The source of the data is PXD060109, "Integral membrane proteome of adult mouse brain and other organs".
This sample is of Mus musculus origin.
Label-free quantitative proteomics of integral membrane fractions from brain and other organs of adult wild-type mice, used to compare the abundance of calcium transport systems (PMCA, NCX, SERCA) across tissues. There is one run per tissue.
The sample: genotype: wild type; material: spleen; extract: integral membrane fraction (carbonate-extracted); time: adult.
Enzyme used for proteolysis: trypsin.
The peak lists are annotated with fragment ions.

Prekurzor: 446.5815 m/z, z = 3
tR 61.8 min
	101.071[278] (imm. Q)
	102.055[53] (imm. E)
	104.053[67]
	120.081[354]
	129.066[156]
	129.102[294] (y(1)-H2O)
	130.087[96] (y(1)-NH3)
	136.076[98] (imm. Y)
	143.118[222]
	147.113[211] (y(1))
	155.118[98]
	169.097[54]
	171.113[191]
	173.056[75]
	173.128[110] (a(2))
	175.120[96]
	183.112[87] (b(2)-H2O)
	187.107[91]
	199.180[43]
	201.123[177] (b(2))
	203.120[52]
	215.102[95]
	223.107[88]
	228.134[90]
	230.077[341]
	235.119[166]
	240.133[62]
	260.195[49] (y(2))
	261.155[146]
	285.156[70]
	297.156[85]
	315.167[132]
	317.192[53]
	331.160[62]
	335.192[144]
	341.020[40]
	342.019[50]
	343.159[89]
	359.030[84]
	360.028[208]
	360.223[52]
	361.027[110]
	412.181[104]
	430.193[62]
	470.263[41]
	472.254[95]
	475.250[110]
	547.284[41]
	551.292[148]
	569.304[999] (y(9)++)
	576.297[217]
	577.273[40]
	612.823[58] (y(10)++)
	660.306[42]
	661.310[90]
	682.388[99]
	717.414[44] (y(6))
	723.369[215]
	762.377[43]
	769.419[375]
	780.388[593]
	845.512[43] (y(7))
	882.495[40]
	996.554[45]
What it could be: {"LSYEKQDTLLK": "99%"}
Elemental formula: C60H100N14O20 | Calculated mass: 1336.7238 Da | Mass error: -0.9 ppm | Bond coverage: 6 of 10 | Protein: Dolichyl-diphosphooligosaccharide--protein glycosyltransferase subunit STT3A (Stt3a, P46978) | Location: 9-19 | Species: Mus musculus | Order not fixed by the main ion series: Y3-E4, Q6-L9
Another precursor seems to contribute: GAVDGGLSIPHSTK, 3+, precursor 446.90. Ions: b(2) 129.07, b(3) 228.13, y(3) 335.19, b(4) 343.16, y(4) 472.25, y(6) 682.39, y(7) 769.42